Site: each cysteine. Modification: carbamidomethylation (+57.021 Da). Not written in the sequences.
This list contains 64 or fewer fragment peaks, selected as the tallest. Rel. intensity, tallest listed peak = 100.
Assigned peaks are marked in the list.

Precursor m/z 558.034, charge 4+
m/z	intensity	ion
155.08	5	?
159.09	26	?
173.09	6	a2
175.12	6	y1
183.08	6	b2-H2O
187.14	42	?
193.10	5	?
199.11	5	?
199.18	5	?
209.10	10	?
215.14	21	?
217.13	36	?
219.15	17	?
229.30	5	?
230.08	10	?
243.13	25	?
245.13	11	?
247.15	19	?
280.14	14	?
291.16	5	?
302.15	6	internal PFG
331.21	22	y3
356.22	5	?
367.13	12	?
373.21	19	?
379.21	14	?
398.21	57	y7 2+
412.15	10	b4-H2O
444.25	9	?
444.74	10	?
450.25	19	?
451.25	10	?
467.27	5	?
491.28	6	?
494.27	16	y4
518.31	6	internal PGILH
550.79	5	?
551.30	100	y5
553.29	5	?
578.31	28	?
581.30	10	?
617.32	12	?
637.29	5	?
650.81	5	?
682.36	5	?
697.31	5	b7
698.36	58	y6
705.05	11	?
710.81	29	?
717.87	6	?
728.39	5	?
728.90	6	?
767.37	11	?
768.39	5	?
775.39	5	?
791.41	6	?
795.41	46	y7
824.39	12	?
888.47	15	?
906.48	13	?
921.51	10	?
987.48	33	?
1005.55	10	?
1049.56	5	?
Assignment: EADNPGILHPFGSVPFGYGVR
Est. probability: 90%
Mods: none
Molecular formula: C103H149N27O29
Intensity explained: 35%
Bond coverage: 7 of 20
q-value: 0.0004
Protein's organism: Mus musculus

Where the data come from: In terms of species, the sample is from Mus musculus. Conditions of this sample: material: primary hepatocytes; genotype: liver-specific Cluh knockout. The proteins underwent trypsin digestion. Acquired on Q Exactive with HCD.